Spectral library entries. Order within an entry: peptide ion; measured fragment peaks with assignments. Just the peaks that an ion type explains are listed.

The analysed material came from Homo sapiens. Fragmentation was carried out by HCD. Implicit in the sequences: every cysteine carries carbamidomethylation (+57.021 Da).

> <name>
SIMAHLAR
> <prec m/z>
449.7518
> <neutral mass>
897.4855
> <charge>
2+
1) 110.07 : 0.05 = immonium H
2) 173.13 : 0.93 = a2
3) 175.09 : 0.03 = int MA-CO
4) 175.12 : 0.09 = y1
5) 201.12 : 0.29 = b2
6) 203.09 : 0.02 = int MA
7) 209.10 : 0.04 = int AH
8) 223.16 : 0.01 = int HL-CO
9) 246.16 : 0.07 = y2
10) 248.65 : 0.21 = y4++
11) 251.15 : 0.03 = int HL
12) 284.17 : 0.11 = y5++
13) 322.19 : 0.03 = int AHL
14) 332.17 : 0.08 = b3
15) 340.14 : 0.07 = int MAH
16) 342.22 : 0.01 = y3-NH3
17) 349.69 : 0.28 = y6++
18) 359.24 : 0.16 = y3
19) 406.24 : 0.05 = y7++
20) 440.74 : 0.01 = precursor-H2O++
21) 453.23 : 0.04 = int IMAH
22) 479.27 : 0.03 = y4-NH3
23) 496.30 : 0.32 = y4
24) 512.27 : 0.01 = a5
25) 540.26 : 0.02 = b5
26) 550.31 : 0.02 = y5-NH3
27) 567.34 : 0.51 = y5
28) 681.35 : 0.04 = y6-NH3
29) 698.38 : 1.00 = y6
Probability correct: 99%

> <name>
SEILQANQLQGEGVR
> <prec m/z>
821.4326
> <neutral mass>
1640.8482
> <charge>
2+
1) 175.12 : 0.33 = y1
2) 189.09 : 0.14 = a2
3) 199.18 : 0.10 = int IL-CO
4) 200.10 : 0.06 = int QA
5) 215.14 : 0.07 = int EI-CO
6) 217.08 : 0.84 = b2
7) 225.12 : 0.06 = int EI-H2O
8) 227.18 : 0.07 = int IL
9) 242.15 : 0.20 = int LQ
10) 243.13 : 0.23 = int EI
11) 244.09 : 0.04 = int GEG
12) 302.17 : 0.07 = a3
13) 312.16 : 0.10 = b3-H2O
14) 313.19 : 0.05 = int LQA
15) 314.15 : 0.08 = int QAN
16) 330.17 : 0.74 = b3
17) 331.21 : 0.22 = y3
18) 355.24 : 0.06 = int ILQ
19) 356.19 : 0.03 = int NQL
20) 425.24 : 0.03 = b4-H2O
21) 427.23 : 0.05 = int LQAN
22) 443.25 : 0.15 = b4
23) 517.27 : 0.37 = y5
24) 591.30 : 0.04 = y11-H2O++
25) 642.34 : 0.07 = b6
26) 645.33 : 0.33 = y6
27) 758.41 : 0.27 = y7
28) 886.47 : 0.19 = y8
29) 1000.52 : 0.60 = y9
30) 1054.53 : 0.12 = y10-NH3
31) 1071.55 : 1.00 = y10
32) 1182.58 : 0.23 = y11-NH3
33) 1199.61 : 0.81 = y11
34) 1312.70 : 0.38 = y12
Probability correct: 99%

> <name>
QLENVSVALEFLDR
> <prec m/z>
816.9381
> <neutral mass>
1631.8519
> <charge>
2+
1) 120.08 : 0.24 = immonium F
2) 175.12 : 0.24 = y1
3) 187.11 : 0.03 = int VS
4) 214.12 : 0.03 = int NV
5) 214.15 : 0.32 = a2
6) 216.10 : 0.02 = int EN-CO
7) 224.14 : 0.13 = b2-H2O
8) 225.12 : 0.15 = b2-NH3
9) 226.08 : 0.05 = int EN-H2O
10) 242.15 : 0.26 = b2
11) 243.13 : 0.04 = int LE
12) 244.09 : 0.17 = int EN
13) 343.16 : 0.04 = int ENV
14) 353.18 : 0.06 = b3-H2O
15) 354.16 : 0.05 = b3-NH3
16) 357.18 : 0.04 = int LEN
17) 371.19 : 0.10 = b3
18) 403.23 : 0.03 = y3
19) 467.22 : 0.05 = b4-H2O
20) 468.21 : 0.13 = b4-NH3
21) 485.24 : 0.05 = b4
22) 550.30 : 0.10 = y4
23) 566.29 : 0.05 = b5-H2O
24) 567.27 : 0.24 = b5-NH3
25) 679.34 : 0.06 = y5
26) 792.42 : 0.16 = y6
27) 807.93 : 0.40 = precursor-H2O++
28) 863.46 : 0.49 = y7
29) 936.52 : 0.03 = b9-H2O
30) 962.53 : 0.21 = y8
31) 1031.55 : 0.03 = y9-H2O
32) 1049.56 : 1.00 = y9
33) 1148.64 : 0.18 = y10
34) 1262.68 : 0.28 = y11
35) 1391.73 : 0.45 = y12
Probability correct: 99%

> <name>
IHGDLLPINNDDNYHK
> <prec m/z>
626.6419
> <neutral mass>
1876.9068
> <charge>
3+
1) 110.07 : 0.20 = immonium H
2) 129.10 : 0.26 = y1-H2O
3) 130.09 : 0.12 = y1-NH3
4) 136.08 : 0.05 = immonium Y
5) 147.11 : 0.21 = y1
6) 183.15 : 0.15 = int LP-CO
7) 195.09 : 0.02 = int HG
8) 200.14 : 0.04 = int IN-CO
9) 201.12 : 0.09 = int DL-CO
10) 211.14 : 0.06 = int LP
11) 223.15 : 0.02 = a2
12) 228.13 : 0.02 = int IN
13) 229.12 : 0.02 = int DL
14) 251.15 : 0.25 = b2
15) 284.17 : 0.06 = y2
16) 286.14 : 0.11 = int GDL
17) 308.17 : 0.03 = b3
18) 310.11 : 0.04 = int HGD
19) 325.19 : 0.09 = b6++
20) 373.71 : 0.03 = b7++
21) 423.20 : 0.12 = b4
22) 447.23 : 0.03 = y3
23) 508.29 : 0.12 = a5
24) 518.27 : 0.03 = b5-H2O
25) 536.28 : 0.44 = b5
26) 561.28 : 0.04 = y4
27) 606.77 : 0.10 = y10-NH3++
28) 615.27 : 0.17 = y10++
29) 621.37 : 0.10 = a6
30) 649.36 : 1.00 = b6
31) 791.34 : 0.09 = y6
32) 859.51 : 0.05 = b8
33) 905.38 : 0.15 = y7
34) 1002.39 : 0.16 = y8-NH3
35) 1019.42 : 0.34 = y8
36) 1132.50 : 0.03 = y9
37) 1229.55 : 0.14 = y10
Probability correct: 99%

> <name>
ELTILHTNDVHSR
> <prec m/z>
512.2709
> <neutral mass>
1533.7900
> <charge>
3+
1) 110.07 : 1.00 = immonium H
2) 175.12 : 0.06 = y1
3) 200.11 : 0.19 = y3++
4) 215.14 : 0.94 = a2
5) 223.16 : 0.12 = int LH-CO
6) 225.12 : 0.07 = b2-H2O
7) 239.11 : 0.07 = int HT
8) 243.13 : 0.05 = b2
9) 249.64 : 0.23 = y4++
10) 251.15 : 0.38 = int LH
11) 262.15 : 0.23 = y2
12) 326.17 : 0.17 = b3-H2O
13) 352.20 : 0.04 = int LHT
14) 399.21 : 0.42 = y3
15) 414.70 : 0.04 = y7++
16) 474.23 : 0.50 = y8-H2O++
17) 483.23 : 0.78 = y8++
18) 498.28 : 0.24 = y4
19) 506.26 : 0.07 = precursor-H2O+++
20) 530.77 : 0.23 = y9-H2O++
21) 539.77 : 0.56 = y9++
22) 596.31 : 0.15 = y10++
23) 613.30 : 0.13 = y5
24) 637.83 : 0.07 = y11-H2O++
25) 646.84 : 0.43 = y11++
26) 727.34 : 0.25 = y6
27) 810.39 : 0.04 = y7-H2O
28) 811.36 : 0.04 = y7-NH3
29) 828.39 : 0.57 = y7
30) 965.44 : 0.21 = y8
31) 1019.50 : 0.07 = b9-H2O
32) 1078.53 : 0.06 = y9
Probability correct: 99%

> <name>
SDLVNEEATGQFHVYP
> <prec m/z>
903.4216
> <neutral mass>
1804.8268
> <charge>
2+
1) 102.06 : 0.02 = immonium E
2) 110.07 : 0.04 = immonium H
3) 116.07 : 0.23 = y1
4) 120.08 : 0.04 = immonium F
5) 136.08 : 0.12 = immonium Y
6) 185.17 : 0.09 = int LV-CO
7) 201.12 : 0.03 = int DL-CO
8) 203.07 : 0.12 = b2
9) 213.16 : 0.04 = int LV
10) 214.12 : 0.05 = int VN
11) 216.10 : 0.02 = int NE-CO
12) 226.08 : 0.02 = int NE-H2O
13) 229.12 : 0.02 = int DL
14) 237.13 : 0.06 = int HV
15) 244.09 : 0.12 = int NE
16) 279.13 : 0.18 = y2
17) 285.13 : 0.03 = int FH
18) 288.16 : 0.09 = a3
19) 316.15 : 1.00 = b3
20) 327.20 : 0.04 = int LVN
21) 343.16 : 0.04 = int VNE
22) 355.12 : 0.02 = int NEE-H2O
23) 373.14 : 0.08 = int NEE
24) 384.20 : 0.08 = int FHV
25) 387.22 : 0.13 = a4
26) 397.21 : 0.03 = b4-H2O
27) 400.20 : 0.03 = int HVY
28) 415.22 : 0.17 = b4
29) 444.17 : 0.03 = int NEEA
30) 470.21 : 0.03 = int GQFH
31) 472.20 : 0.03 = int VNEE
32) 512.23 : 0.09 = b5-NH3
33) 515.26 : 0.07 = y4
34) 529.26 : 0.04 = b5
35) 547.26 : 0.04 = int FHVY
36) 641.28 : 0.07 = b6-NH3
37) 658.30 : 0.10 = b6
38) 662.32 : 0.06 = y5
39) 770.33 : 0.04 = b7-NH3
40) 787.34 : 0.03 = b7
41) 847.41 : 0.09 = y7
42) 858.38 : 0.02 = b8
43) 894.41 : 0.04 = precursor-H2O++
44) 948.45 : 0.11 = y8
45) 1019.50 : 0.12 = y9
46) 1130.51 : 0.04 = y10-H2O
47) 1144.50 : 0.04 = b11
48) 1148.54 : 0.11 = y10
49) 1259.55 : 0.03 = y11-H2O
50) 1374.59 : 0.03 = y12-NH3
51) 1375.59 : 0.03 = y12-NH3 isotope
52) 1391.63 : 0.21 = y12
Probability correct: 99%